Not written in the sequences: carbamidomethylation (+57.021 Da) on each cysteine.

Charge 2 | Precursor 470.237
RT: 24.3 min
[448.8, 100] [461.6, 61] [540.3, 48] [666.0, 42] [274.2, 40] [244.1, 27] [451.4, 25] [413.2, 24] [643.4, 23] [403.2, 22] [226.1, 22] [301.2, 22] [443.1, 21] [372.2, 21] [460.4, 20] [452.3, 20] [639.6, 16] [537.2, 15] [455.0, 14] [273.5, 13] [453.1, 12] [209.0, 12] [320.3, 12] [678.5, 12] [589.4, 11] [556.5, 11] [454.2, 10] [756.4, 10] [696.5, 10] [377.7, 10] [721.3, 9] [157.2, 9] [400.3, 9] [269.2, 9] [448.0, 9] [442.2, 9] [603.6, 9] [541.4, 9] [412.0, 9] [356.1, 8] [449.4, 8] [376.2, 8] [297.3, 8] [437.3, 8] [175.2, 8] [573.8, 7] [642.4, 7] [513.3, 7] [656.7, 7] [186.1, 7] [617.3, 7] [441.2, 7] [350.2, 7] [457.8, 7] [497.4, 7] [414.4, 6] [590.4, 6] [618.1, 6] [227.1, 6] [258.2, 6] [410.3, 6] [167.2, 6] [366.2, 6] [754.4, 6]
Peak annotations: 175.2 = y1 | 186.1 = b2 | 274.2 = y2 | 301.2 = b3 | 320.3 = y5++ | 377.7 = y6++ | 400.3 = b4 | 403.2 = y3 | 413.2 = y7++ | 461.6 = precursor-H2O++ | 537.2 = b5 | 540.3 = y4 | 541.4 = y4 isotope | 754.4 = y6
Putative peptide: [Carbamyl]-AADVHEVR 0.90
Calculated mass: 938.4570 Da
Explained intensity: 30%
Backbone bonds with an ion: 7 of 7
From protein: Pyruvate kinase PKM (Pkm, P52480)
Species: Mus musculus
Precursor neutral mass: 938.459 Da
Order not fixed by the main ion series: none

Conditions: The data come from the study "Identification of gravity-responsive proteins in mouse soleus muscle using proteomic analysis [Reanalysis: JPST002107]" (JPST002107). In terms of species, the sample is from Mus musculus. Conditions of this sample: strain: C57BL/6J; material: soleus muscle; treatment: spaceflight. The peptides come from proteins digested with trypsin. Measurements were performed with LTQ Orbitrap Elite as the instrument. MS2 resolution: low (0.5 m/z tolerance).